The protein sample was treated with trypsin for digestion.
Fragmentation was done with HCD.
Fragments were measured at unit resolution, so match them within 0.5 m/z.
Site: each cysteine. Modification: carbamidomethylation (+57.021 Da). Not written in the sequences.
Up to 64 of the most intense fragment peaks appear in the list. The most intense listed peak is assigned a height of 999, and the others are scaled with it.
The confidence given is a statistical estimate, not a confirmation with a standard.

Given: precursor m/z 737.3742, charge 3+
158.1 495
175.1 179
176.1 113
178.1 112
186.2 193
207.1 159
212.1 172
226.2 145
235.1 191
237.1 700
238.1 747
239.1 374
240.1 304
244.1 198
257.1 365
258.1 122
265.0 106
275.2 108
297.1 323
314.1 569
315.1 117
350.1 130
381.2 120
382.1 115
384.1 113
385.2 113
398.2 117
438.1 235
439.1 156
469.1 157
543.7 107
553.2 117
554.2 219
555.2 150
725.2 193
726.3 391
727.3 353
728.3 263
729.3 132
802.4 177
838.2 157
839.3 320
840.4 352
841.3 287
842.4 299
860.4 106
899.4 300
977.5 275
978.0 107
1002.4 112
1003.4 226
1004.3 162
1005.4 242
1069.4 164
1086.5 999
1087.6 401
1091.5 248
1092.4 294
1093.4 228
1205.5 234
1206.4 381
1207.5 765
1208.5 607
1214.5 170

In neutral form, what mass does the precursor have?
2209.101 Da, from (m/z − 1.00728) × 3.

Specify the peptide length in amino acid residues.
The peptide is 19 residues long.

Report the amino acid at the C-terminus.
K, that is, lysine.

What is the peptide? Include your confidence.
[Carbamyl]-NVGVSFYADKPEVTQEQKK
Est. probability: 0.85
Other possibilities: nothing close

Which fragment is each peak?
m/z 275.2: y2
m/z 381.2: y6++
m/z 860.4: y7
m/z 1086.5: y9
m/z 543.7: y9++
m/z 1214.5: y10
m/z 899.4: y15++
m/z 977.5: y17++
m/z 158.1: b1
m/z 257.1: b2
m/z 314.1: b3
m/z 725.2: b13++
m/z 840.4: b15++
m/z 842.4: y7-H2O
m/z 297.1: b3-NH3
m/z 385.2: y3-H2O or a4
m/z 1087.6: y9 M+1